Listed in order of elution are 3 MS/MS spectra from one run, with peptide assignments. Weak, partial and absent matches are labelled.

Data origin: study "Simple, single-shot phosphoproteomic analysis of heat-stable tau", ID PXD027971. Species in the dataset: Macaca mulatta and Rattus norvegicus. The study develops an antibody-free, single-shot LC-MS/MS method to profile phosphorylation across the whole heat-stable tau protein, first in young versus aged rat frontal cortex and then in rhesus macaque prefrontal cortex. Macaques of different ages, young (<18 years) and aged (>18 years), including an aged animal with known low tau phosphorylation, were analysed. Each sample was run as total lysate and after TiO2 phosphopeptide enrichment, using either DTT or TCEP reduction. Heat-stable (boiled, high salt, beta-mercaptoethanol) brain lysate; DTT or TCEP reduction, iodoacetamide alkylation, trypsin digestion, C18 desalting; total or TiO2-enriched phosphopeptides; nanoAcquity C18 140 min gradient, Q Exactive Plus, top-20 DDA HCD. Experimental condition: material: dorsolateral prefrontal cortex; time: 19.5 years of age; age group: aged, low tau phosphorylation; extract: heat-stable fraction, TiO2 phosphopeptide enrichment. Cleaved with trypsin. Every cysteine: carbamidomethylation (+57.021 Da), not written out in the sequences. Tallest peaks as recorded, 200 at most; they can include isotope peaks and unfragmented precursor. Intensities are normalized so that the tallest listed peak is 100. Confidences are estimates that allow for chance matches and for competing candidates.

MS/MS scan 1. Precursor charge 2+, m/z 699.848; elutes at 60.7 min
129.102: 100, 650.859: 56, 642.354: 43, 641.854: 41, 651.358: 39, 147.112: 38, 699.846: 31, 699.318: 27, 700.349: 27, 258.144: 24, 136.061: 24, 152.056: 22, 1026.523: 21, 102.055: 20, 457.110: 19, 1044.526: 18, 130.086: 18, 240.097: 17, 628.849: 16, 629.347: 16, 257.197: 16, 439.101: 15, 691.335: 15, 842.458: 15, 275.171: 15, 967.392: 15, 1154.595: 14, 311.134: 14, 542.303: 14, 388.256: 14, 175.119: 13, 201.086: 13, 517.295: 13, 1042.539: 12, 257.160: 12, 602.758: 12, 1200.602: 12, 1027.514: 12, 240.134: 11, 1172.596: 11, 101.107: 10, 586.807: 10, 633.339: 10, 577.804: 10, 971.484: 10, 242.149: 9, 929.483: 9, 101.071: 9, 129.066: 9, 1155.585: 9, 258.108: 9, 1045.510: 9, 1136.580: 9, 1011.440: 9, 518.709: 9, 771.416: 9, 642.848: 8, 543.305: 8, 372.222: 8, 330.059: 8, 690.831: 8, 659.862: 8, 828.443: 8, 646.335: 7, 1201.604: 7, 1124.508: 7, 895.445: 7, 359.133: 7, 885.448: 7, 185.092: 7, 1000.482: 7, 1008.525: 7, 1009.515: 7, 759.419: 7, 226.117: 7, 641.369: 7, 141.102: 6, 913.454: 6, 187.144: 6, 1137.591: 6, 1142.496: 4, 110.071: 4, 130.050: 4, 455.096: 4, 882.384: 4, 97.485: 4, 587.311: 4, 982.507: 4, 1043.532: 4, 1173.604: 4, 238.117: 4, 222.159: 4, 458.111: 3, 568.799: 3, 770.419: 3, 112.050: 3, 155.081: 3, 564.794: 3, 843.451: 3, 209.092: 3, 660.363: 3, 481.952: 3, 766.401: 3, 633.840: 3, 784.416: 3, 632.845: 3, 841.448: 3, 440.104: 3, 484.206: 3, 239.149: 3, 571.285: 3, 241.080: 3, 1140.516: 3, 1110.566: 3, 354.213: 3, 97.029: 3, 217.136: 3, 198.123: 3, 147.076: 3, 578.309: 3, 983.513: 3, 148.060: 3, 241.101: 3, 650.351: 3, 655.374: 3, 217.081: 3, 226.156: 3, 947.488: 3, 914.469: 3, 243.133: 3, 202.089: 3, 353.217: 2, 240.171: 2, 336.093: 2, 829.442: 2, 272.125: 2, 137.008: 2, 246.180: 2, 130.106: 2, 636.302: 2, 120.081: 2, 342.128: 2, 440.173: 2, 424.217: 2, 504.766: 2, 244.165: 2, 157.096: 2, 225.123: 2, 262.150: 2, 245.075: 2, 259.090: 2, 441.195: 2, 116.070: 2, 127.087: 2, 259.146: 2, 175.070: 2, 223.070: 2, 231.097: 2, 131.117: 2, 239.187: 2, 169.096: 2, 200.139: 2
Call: KKDTS[Phospho]LEELQK
Assignment confidence: 0.85
Lower-ranked matches: KKDT[Phospho]SLEELQK 0.10
The doubt is over which residue is modified.
Explained intensity: 47% | Residues whose order the peaks leave open: T4-S5
Explained peaks (first sequence):
y1	147.112
y2	275.171
y3	388.256
y4	517.295
y5	646.335
y6	759.419
y9	1142.496
b2	257.197
b3	372.222
b7	882.384
b8	1011.440
b9	1124.508
y1-H2O	129.102
y1-NH3	130.086
y2-H2O	257.160
y2-NH3	258.144
y7-H3PO4	828.443
y8-H3PO4	929.483
y9-H3PO4	1044.526
y10-H3PO4	1172.596
y10-H3PO4++	586.807
b2-H2O	239.187
b2-NH3	240.171
b3-H2O	354.213
b5-H3PO4	542.303
b6-H3PO4	655.374
b7-H3PO4	784.416
b8-H3PO4	913.454
b9-H3PO4	1026.523
b10-H3PO4	1154.595
b10-H3PO4++	577.804
a1	101.107
precursor-H3PO4++	650.859
precursor-H2O++	690.831
precursor-NH3++	691.335
precursor++	699.846
imm Q	101.071
imm E	102.055
y1-H2O 13C	130.106
y2-NH3 13C	259.146
b5-H3PO4 13C	543.305
b10-H3PO4++ 13C	578.309
y10-H3PO4++ 13C	587.311
precursor-H3PO4++ 13C	651.358
precursor++ 13C	700.349
y7-H3PO4 13C	829.442
y10-H3PO4 13C	1173.604

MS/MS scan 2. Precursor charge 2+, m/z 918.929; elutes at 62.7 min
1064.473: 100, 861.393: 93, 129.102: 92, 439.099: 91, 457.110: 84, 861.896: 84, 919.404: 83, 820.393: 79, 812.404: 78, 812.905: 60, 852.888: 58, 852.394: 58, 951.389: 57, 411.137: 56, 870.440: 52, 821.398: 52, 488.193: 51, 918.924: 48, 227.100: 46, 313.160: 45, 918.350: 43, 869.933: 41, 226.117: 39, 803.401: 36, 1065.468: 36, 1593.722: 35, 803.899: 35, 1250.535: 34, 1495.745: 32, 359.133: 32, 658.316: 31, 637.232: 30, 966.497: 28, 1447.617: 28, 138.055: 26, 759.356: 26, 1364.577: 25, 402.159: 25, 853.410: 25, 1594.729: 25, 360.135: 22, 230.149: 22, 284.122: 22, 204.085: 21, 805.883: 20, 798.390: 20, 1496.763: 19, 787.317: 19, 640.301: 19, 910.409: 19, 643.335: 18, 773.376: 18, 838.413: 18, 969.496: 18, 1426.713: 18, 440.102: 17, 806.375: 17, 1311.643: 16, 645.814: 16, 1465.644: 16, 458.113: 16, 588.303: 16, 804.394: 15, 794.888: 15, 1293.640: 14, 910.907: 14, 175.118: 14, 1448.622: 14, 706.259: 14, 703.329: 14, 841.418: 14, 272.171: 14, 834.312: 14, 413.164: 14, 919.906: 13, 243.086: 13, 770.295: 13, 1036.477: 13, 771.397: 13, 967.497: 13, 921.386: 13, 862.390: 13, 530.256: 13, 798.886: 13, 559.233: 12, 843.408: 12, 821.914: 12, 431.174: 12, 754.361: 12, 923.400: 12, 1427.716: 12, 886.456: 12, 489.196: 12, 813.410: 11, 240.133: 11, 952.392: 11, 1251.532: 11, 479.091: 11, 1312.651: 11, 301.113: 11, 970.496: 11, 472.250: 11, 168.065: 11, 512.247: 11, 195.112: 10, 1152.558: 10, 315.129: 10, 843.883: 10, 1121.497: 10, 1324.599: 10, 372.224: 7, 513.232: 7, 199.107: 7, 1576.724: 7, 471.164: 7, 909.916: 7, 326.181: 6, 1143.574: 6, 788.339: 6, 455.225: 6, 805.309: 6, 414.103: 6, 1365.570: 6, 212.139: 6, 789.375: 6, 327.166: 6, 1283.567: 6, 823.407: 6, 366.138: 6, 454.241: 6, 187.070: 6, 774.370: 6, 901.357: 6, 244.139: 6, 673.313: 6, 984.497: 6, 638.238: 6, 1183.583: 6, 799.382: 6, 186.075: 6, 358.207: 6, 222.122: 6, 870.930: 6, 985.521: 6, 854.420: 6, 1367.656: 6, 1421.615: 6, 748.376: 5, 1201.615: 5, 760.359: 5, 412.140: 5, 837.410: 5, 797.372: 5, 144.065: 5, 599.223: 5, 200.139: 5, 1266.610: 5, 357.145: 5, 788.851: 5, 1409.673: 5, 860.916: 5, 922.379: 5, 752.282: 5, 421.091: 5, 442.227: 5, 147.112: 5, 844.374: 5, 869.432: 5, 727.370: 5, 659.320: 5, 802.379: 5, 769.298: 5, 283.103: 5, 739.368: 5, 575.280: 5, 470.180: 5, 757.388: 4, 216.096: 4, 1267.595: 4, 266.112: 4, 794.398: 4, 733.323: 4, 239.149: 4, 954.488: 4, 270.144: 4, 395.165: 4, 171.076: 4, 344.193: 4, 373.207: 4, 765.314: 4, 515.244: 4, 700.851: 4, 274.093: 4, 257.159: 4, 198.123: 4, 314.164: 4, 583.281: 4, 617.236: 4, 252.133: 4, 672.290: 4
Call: S[Phospho]RSPESQVIGENTKQP
Assignment confidence: 0.65
Lower-ranked matches: SRS[Phospho]PESQVIGENTKQP 0.35
The doubt is over which residue is modified.
Explained peaks (first sequence):
y3	372.224
y7	773.376
y8	886.456
y9	985.521
y13	1426.713
b3	411.137
b5	637.232
b8	951.389
b9	1064.473
b10	1121.497
b11	1250.535
b12	1364.577
b13++	733.323
b14	1593.722
b14++	797.372
b15++	861.393
y2-H2O	226.117
y2-NH3	227.100
y8-NH3	869.432
y11-NH3	1183.583
y12-H2O	1311.643
b3-H3PO4	313.160
b6-H2O	706.259
b7-H2O	834.312
b8-H3PO4	853.410
b9-H3PO4	966.497
b11-H3PO4	1152.558
b12-H3PO4	1266.610
b13-H3PO4	1367.656
b13-H2O	1447.617
b14-H3PO4	1495.745
b14-H3PO4++	748.376
b14-NH3++	788.851
b15-H3PO4++	812.404
b15-H2O++	852.394
a8	923.400
a9	1036.477
precursor-H3PO4++	869.933
precursor-H2O++	909.916
precursor-NH3++	910.409
precursor++	918.924
int(GE)	187.070
int(TK-H2O)	212.139
int(SQ)	216.096
int(TK)	230.149
int(RS)	244.139
int(KQ)	257.159
int(GEN-H2O)	283.103
int(GEN)	301.113
int(NTK-H2O)	326.181
int(NTK)	344.193
int(TKQ)	358.207
int(GENT)	402.159
int(NTKQ)	472.250
b3-H3PO4 13C	314.164
b3 13C	412.140
b5 13C	638.238
b15-H3PO4++ 13C	812.905
b15-H3PO4++ 13C2	813.410
b8-H3PO4 13C	854.420
b15++ 13C	861.896
b15++ 13C2	862.390
precursor-H3PO4++ 13C	870.440
precursor-NH3++ 13C	910.907
b8 13C	952.392
b9-H3PO4 13C	967.497
b9 13C	1065.468
b11 13C	1251.532
y12-H2O 13C	1312.651
b12 13C	1365.570
y13 13C	1427.716
b13-H2O 13C	1448.622
b14 13C	1594.729

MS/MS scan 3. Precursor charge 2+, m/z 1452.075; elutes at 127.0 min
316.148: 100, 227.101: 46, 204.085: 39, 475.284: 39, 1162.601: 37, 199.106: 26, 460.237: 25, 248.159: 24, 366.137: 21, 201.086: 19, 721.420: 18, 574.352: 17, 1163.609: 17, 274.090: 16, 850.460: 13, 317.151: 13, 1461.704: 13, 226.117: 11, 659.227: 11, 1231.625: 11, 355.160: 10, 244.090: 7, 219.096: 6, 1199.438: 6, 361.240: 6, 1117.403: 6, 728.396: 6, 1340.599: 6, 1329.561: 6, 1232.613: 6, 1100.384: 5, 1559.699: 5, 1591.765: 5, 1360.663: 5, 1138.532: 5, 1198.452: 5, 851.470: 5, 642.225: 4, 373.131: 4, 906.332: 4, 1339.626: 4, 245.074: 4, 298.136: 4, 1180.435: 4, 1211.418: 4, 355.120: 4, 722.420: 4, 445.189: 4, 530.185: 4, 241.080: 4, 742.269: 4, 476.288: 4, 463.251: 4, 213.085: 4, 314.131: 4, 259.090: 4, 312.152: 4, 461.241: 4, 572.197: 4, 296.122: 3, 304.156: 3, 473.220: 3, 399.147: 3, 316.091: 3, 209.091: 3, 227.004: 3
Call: DVMS[Phospho]DETNNEETES[Phospho]PSQEFVNITK
Assignment confidence: 0.75
Lower-ranked matches: DVMSDET[Phospho]NNEETES[Phospho]PSQEFVNITK 0.10
The doubt is over which residue is modified.
Explained peaks (first sequence):
y2	248.159
y3	361.240
y4	475.284
y5	574.352
y6	721.420
y7	850.460
y10	1162.601
y13	1559.699
y11-H3PO4	1231.625
y12-H3PO4	1360.663
y13-H3PO4	1461.704
b5-H3PO4	530.185
b6-H3PO4	659.227
b10-H3PO4	1117.403
int(NEE-H2O)	355.120
int(NEE)	373.131
y4 13C	476.288
y6 13C	722.420
y7 13C	851.470
y10 13C	1163.609